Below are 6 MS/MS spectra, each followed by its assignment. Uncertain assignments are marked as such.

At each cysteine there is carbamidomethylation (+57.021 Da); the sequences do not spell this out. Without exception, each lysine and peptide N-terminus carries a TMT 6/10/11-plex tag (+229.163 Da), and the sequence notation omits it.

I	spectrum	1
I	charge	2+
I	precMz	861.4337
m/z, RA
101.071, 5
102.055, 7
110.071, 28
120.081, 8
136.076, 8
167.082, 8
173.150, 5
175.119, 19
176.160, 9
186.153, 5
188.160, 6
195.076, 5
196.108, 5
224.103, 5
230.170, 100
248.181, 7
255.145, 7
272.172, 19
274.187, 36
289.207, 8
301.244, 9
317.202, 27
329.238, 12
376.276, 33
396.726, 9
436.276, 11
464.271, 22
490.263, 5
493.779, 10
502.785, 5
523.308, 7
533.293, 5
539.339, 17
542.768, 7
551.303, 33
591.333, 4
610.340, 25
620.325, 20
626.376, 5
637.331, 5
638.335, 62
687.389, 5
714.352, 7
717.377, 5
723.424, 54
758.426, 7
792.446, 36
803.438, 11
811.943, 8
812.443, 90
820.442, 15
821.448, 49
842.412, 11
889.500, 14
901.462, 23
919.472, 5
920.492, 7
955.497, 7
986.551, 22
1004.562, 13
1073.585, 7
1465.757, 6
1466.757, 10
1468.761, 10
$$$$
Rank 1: SFSSPPS(+79.97)PSYK - near certain
Error: +2.9 ppm; Share of listed intensity explained: 63%; Organism: Rattus norvegicus; Order not fixed by the main ion series: P5-S7
Assigned peaks: intact tag 230.170, precursor-98^2+ 812.443, b4 638.335, y4 723.424, y5-98 792.446, b3 551.303, y1 376.276, b1 317.202, a4 610.340, b7-98 901.462, y7-98 986.551, b2 464.271, b4-18 620.325, y2 539.339, y6-98 889.500, a2 436.276, y7-98^2+ 493.779, y5-98^2+ 396.726, imm. F 120.081, a1 289.207, imm. Y 136.076, y8-98 1073.585, a3 523.308, y7^2+ 542.768, b5-18 717.377, y3 626.376, b3-18 533.293

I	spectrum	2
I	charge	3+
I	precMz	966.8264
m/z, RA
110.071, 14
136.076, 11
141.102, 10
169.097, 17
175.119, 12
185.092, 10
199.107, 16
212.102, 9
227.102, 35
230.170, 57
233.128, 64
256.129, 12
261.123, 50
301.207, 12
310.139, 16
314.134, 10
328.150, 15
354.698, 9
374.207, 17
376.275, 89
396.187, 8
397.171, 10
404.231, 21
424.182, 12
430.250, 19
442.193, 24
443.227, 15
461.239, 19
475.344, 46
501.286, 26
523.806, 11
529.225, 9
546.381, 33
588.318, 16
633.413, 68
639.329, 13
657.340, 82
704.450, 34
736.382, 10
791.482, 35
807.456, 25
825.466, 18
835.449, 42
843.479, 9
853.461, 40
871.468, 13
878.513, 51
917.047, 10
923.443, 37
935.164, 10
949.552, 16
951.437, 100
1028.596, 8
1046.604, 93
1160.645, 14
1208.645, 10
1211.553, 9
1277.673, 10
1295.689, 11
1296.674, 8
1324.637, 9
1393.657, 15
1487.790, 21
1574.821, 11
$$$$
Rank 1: AEASS(+79.97)PVPYLSPETNPASSASAVK - near certain
Error: +3.7 ppm; Share of listed intensity explained: 84%; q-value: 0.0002; Organism: Rattus norvegicus; Order not fixed by the main ion series: S5-V7, P8-Y9, P12-T14
Assigned peaks: b7 951.437, y9 1046.604, y1 376.275, b5-98 657.340, y4 633.413, internal PY-28 233.128, intact tag 230.170, y7 878.513, internal PY 261.123, y2 475.344, y15-18^2+ 835.449, b7-98 853.461, a7 923.443, y6 791.482, internal PE 227.102, y5 704.450, y3 546.381, b3 501.286, internal PETN 442.193, y13 1487.790, b2 430.250, internal PYLS 461.239, internal PA 169.097, internal PYL 374.207, b4 588.318, internal PET-18 310.139, y8 949.552, internal PE-28 199.107, internal PET 328.150, b11-18 1393.657, y10 1160.645, internal PAS 256.129, b1 301.207, imm. Y 136.076, y14 1574.821, y9^2+ 523.806, internal PA-28 141.102, internal SPE 314.134, internal SP 185.092, internal NP 212.102, b10 1324.637, b9 1211.553, y9-18 1028.596

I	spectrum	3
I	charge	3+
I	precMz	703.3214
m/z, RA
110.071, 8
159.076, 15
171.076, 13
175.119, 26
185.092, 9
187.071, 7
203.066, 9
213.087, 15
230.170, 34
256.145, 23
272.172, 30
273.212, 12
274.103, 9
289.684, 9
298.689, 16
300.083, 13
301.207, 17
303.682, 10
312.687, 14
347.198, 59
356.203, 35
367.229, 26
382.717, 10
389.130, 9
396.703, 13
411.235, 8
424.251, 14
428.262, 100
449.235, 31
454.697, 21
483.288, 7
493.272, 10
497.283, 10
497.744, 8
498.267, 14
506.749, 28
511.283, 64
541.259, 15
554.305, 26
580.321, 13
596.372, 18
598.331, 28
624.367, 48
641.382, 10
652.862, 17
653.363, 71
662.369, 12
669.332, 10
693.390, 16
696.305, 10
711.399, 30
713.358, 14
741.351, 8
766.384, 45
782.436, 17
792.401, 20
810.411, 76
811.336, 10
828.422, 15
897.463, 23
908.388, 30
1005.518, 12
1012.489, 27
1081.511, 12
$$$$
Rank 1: HGSLSADDSTPDTS(+79.97)PGVR - near certain
Error: +0.1 ppm; Share of listed intensity explained: 72%; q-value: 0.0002; Organism: Rattus norvegicus; Order not fixed by the main ion series: S9-T10, T13-S14, P15-V17
Assigned peaks: y4 428.262, y8-98 810.411, b3 511.283, b5-18^2+ 347.198, b4 624.367, b5^2+ 356.203, intact tag 230.170, b7^2+ 449.235, y8 908.388, b5 711.399, y6-98 598.331, b8^2+ 506.749, b8 1012.489, y1 175.119, b1 367.229, b3^2+ 256.145, b7 897.463, y8^2+ 454.697, a4 596.372, b6 782.436, b5-18 693.390, internal PD 213.087, b9-18^2+ 541.259, internal SA 159.076, y7-98 713.358, b4^2+ 312.687, b2 424.251, b9-18 1081.511, b6-18^2+ 382.717, b3-18 493.272, y5-98 497.283, y7 811.336, y6 696.305, b4-18^2+ 303.682, internal SAD 274.103, internal SADD 389.130, internal DS 203.066, internal PD-28 185.092, y4-17 411.235, imm. H 110.071, b8-18^2+ 497.744, a3 483.288, internal AD 187.071

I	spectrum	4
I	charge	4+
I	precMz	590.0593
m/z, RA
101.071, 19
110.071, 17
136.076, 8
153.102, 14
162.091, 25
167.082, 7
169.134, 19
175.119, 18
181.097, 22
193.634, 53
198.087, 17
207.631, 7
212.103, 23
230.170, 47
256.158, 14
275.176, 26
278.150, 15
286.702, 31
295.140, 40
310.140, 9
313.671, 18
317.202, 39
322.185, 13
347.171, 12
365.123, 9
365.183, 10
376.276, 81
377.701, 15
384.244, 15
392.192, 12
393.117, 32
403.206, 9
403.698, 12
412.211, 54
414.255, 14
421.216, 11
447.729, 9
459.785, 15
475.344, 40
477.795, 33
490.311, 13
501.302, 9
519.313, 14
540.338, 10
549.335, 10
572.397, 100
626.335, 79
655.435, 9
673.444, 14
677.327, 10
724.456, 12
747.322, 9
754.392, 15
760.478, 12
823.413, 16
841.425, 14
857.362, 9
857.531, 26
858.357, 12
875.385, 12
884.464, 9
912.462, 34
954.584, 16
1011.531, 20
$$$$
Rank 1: SPPDQSAVPNT(+79.97)PPSTPVK - near certain
Error: -0.0 ppm; Share of listed intensity explained: 54%; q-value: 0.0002; Organism: Rattus norvegicus; Order not fixed by the main ion series: P3-D4, P9-T11
Assigned peaks: y3 572.397, y1 376.276, b4 626.335, intact tag 230.170, y2 475.344, b1 317.202, b7 912.462, y7^2+ 477.795, internal PNT(+79.97) 393.117, y3^2+ 286.702, y6 857.531, internal PN 212.103, b8 1011.531, imm. Q 101.071, y7 954.584, b6-18 823.413, b5 754.392, b2 414.255, y8-98^2+ 519.313, y4 673.444, b6 841.425, y5 760.478, a7 884.464, y4-18 655.435, internal PPD 310.140

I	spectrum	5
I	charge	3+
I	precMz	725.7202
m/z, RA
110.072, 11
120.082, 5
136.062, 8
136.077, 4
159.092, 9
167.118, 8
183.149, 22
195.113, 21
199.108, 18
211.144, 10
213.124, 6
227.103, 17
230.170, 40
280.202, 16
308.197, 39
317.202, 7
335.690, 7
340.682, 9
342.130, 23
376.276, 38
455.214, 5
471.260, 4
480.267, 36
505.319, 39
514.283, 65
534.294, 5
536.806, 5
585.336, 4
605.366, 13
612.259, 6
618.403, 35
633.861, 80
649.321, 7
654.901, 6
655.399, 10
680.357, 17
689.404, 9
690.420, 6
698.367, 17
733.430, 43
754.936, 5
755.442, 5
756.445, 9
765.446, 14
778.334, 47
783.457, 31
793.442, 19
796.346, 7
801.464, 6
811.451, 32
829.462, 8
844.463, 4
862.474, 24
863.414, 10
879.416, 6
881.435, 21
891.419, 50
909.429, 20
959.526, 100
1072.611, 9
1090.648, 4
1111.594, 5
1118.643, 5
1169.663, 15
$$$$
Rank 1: SQS(+79.97)PSLPPLPEDLEK - near certain
Error: +5.1 ppm; Share of listed intensity explained: 79%; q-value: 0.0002; Organism: Rattus norvegicus; Order not fixed by the main ion series: Q2-S3, P4-S5
Assigned peaks: y6 959.526, y9^2+ 633.861, b3-98 514.283, b6-18 891.419, b5-18 778.334, y4 733.430, intact tag 230.170, y2 505.319, internal LPP 308.197, y1 376.276, y6^2+ 480.267, y3 618.403, b6-98 811.451, y5 862.474, internal PED 342.130, internal LP-28 183.149, internal PP 195.113, a6 881.435, b6 909.429, internal PE-28 199.108, internal PE 227.103, b5-98 698.367, y8 1169.663, internal PSLPPL 605.366, internal LP 211.144, y7 1072.611, internal PP-28 167.118, internal PPLPED 649.321, b1 317.202, b5 796.346, b3 612.259, internal PPLPE 534.294, b9-98 1118.643, y7^2+ 536.806, internal LPED 455.214, y5-18 844.463, y6-18^2+ 471.260, y8^2+ 585.336

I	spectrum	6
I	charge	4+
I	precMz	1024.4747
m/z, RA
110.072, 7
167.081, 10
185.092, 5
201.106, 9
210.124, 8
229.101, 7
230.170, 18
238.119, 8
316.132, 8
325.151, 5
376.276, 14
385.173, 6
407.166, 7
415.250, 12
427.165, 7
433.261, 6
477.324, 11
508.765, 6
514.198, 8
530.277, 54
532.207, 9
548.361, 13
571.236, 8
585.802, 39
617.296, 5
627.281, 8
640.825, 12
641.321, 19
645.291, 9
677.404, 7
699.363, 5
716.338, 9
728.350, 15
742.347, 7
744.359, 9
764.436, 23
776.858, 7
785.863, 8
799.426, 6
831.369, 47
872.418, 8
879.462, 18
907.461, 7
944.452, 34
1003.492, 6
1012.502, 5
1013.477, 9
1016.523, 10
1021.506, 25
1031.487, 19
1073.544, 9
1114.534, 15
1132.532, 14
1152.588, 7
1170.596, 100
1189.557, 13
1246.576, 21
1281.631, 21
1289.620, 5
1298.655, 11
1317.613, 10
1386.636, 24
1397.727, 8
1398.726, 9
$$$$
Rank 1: GQNGEDLSTGGAS(+79.97)PSAEGEPMSESLVQPGHDSEATK - toss-up; or GQNGEDLSTGGASPS(+79.97)AEGEPMSESLVQPGHDSEATK - long shot; or GQNGEDLS(+79.97)TGGASPSAEGEPMSESLVQPGHDSEATK - long shot
The site of the modification is ambiguous.
Organism: Rattus norvegicus
Assigned peaks, assuming the first: y9 1170.596, y9^2+ 585.802, y17^2+ 1021.506, y5 764.436, y10-17 1281.631, y10-17^2+ 641.321, intact tag 230.170, y6 879.462, y19^2+ 1114.534, y1 376.276, y3 548.361, y10-18^2+ 640.825, b2 415.250, y10 1298.655, y2 477.324, y7 1016.523, internal PS-18 167.081, y8 1073.544, internal PMSES 532.207, internal PM-28 201.106, b8-17 1013.477, y11 isotope 1398.726, internal PMSESL 645.291, internal PSAEGE 571.236, internal PMS 316.132, y11 1397.727, imm. H 110.072, y4 677.404, internal PGHD 407.166, internal PM 229.101, y9-18 1152.588, y15^2+ 907.461, y7^2+ 508.765, internal PSAE 385.173, y13^2+ 799.426, internal PS 185.092, y11^2+ 699.363

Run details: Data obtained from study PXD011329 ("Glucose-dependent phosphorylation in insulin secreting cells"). Species of origin: Rattus norvegicus. Proteolytic enzyme: trypsin. Instrument used: LTQ Orbitrap Elite.